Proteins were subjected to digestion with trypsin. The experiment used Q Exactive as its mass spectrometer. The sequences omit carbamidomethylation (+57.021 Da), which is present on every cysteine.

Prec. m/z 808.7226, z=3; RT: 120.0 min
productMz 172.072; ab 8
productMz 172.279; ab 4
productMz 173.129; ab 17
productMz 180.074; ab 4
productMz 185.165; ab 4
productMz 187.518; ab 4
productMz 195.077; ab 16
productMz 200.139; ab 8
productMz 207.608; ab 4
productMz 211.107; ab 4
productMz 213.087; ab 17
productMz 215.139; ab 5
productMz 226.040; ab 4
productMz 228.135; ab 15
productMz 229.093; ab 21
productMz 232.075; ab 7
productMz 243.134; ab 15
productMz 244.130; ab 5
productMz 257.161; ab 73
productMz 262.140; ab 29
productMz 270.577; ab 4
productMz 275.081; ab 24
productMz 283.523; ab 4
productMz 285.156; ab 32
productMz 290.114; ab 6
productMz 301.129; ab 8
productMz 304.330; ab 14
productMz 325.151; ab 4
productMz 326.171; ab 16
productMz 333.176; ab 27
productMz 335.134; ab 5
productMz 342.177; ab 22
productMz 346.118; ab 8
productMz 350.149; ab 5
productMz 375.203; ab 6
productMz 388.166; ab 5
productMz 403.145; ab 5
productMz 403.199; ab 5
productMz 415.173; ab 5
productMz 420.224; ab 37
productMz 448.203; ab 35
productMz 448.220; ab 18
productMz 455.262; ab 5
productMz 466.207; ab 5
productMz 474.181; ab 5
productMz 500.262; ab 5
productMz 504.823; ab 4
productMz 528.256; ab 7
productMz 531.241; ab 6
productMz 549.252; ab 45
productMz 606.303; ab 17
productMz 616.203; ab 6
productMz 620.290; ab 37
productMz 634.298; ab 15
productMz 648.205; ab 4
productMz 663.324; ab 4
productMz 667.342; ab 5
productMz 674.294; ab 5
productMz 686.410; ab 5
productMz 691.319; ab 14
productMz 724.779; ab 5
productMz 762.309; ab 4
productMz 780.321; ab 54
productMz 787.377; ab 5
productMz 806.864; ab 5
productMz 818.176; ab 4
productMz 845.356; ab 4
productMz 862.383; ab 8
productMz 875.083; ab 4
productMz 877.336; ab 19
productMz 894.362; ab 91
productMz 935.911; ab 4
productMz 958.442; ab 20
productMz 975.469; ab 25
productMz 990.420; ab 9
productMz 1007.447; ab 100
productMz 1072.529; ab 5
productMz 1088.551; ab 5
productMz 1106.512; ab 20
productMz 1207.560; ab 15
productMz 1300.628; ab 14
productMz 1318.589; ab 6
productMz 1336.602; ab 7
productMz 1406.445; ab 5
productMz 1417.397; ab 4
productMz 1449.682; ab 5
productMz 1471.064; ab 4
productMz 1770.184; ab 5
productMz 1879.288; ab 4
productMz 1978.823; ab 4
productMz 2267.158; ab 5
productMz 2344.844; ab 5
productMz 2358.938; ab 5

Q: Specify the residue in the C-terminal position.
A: Lysine, symbol K.

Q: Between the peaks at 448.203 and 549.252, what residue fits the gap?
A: That is a gap of 101.049, so it matches threonine (T) (residue mass 101.048).

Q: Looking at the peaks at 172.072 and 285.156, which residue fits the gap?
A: The spacing of 113.084 matches leucine or isoleucine (L/I), whose residue mass is 113.084.

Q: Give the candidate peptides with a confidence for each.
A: GGGIYWNNILETVLNCATDADK - 0.99

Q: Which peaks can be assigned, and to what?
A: [(172.072, "b3"), (200.139, "int NI-CO"), (215.139, "int LE-CO"), (228.135, "int NI"), (229.093, "int NN"), (232.075, "int CA"), (243.134, "int LE"), (244.130, "y2-H2O"), (257.161, "a4"), (262.140, "y2"), (275.081, "int NC"), (285.156, "b4"), (301.129, "int WN"), (333.176, "y3"), (342.177, "int NNI"), (346.118, "int NCA"), (350.149, "int YW"), (388.166, "int LNC"), (403.145, "int TDAD"), (415.173, "int WNN"), (420.224, "a5"), (448.203, "y4"), (448.220, "b5"), (455.262, "int NNIL"), (528.256, "int WNNI"), (531.241, "y5-H2O"), (549.252, "y5"), (606.303, "a6"), (620.290, "y6"), (634.298, "b6"), (762.309, "y7-H2O"), (780.321, "y7"), (845.356, "b8-NH3"), (862.383, "b8"), (877.336, "y8-NH3"), (894.362, "y8"), (958.442, "b9-NH3"), (975.469, "b9"), (990.420, "y9-NH3"), (1007.447, "y9"), (1088.551, "b10"), (1106.512, "y10"), (1207.560, "y11"), (1300.628, "b12-H2O"), (1318.589, "y12-H2O"), (1336.602, "y12"), (1449.682, "y13")]

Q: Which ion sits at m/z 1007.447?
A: At m/z 1007.447: y9, corresponding to the last 9 residues (LNCATDADK), charge 1+.

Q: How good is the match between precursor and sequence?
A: The calculated m/z is 808.7215, so the error is +1.3 ppm.